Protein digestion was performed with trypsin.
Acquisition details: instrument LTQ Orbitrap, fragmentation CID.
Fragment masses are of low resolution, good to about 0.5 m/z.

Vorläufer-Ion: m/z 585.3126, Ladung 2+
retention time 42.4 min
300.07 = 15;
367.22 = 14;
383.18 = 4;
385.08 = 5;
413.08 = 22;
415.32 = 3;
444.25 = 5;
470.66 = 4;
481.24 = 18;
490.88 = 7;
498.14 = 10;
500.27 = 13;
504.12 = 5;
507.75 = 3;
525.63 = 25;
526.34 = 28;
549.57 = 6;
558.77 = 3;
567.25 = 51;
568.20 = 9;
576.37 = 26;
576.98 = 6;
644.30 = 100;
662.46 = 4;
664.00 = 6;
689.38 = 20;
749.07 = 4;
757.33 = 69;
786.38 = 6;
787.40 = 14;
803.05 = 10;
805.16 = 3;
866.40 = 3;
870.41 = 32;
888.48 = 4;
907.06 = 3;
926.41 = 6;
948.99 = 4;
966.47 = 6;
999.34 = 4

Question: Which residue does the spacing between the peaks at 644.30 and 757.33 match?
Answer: A gap of 113.03 fits leucine or isoleucine (L/I), residue mass 113.08.

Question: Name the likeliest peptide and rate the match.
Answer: GIEIIYNYGK
ID confidence: secure

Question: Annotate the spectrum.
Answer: 300.07 (b3), 367.22 (y3), 413.08 (b4), 481.24 (y4), 500.27 (y8(2+)), 526.34 (b5), 576.37 (parent-H2O(2+)), 644.30 (y5), 689.38 (b6), 757.33 (y6), 786.38 (b7-NH3), 870.41 (y7), 966.47 (b8)